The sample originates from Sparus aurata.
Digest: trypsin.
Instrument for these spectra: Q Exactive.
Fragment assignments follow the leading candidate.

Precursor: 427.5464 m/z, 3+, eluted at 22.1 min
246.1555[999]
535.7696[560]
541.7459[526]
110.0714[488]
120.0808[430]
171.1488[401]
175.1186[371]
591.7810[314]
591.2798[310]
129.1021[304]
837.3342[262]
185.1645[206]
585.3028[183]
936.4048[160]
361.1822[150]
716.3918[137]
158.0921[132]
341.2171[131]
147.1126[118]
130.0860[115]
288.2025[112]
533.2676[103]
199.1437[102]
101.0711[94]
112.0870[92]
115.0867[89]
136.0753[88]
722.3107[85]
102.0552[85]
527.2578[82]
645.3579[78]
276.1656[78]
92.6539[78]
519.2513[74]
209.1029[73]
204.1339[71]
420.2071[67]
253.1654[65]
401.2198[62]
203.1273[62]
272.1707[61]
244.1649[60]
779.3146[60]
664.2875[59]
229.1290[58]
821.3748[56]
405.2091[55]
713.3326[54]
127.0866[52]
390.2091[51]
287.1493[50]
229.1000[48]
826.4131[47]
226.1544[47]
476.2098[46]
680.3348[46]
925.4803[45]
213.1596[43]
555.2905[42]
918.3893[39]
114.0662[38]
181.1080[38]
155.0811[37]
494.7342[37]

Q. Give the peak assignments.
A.
mz,ion
175.1186,y1 +R
246.1555,y2 +A
361.1822,y3 +D
476.2098,y4 +D
664.2875,y6 +TS
779.3146,y7 +D
541.7459,y9²⁺ +FR
591.2798,y10²⁺ +V
199.1437,b2 +VV
158.0921,y1-NH3
229.1290,y2-NH3
918.3893,y8-NH3
171.1488,a2
112.0870,immonium R-NH3
120.0808,immonium F
591.7810,y10²⁺ M+1

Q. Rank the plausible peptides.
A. VVFRDTSDDAR (99%)